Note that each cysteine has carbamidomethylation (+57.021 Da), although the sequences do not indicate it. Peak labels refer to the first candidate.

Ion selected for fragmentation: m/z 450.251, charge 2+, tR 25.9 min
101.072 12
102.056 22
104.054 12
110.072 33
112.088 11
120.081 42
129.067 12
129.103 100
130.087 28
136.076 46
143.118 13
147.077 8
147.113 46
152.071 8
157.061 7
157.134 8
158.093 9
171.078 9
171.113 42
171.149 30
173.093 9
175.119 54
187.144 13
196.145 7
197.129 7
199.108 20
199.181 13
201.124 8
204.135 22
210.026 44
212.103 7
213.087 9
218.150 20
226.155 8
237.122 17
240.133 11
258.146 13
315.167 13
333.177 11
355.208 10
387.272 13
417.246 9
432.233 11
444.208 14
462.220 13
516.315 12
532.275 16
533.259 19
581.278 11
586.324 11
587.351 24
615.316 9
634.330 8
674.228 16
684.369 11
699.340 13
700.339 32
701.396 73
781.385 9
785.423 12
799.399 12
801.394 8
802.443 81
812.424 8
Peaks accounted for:
175.119  y1
387.272  y3
516.315  y4
587.351  y5
701.396  y6
802.443  y7
199.108  b2
158.093  y1-NH3
684.369  y6-NH3
785.423  y7-NH3
171.113  a2
102.056  immonium E
112.088  immonium R-NH3
Best match: PTNAEVLR
Reliability: 99%
Formula: C38H66N12O13
Theoretical neutral mass: 898.4872 Da
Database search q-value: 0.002
From protein: Myosin light chain 4 (MYL4, P12829)
Location: 89-96
Protein's organism: Homo sapiens
Specificity: one end was not made by the enzyme
Order taken from the database: V6-L7

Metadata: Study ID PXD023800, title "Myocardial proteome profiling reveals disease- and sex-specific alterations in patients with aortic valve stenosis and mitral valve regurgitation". This sample is of Homo sapiens origin. enzyme=trypsin. For these spectra the fragmentation method was HCD.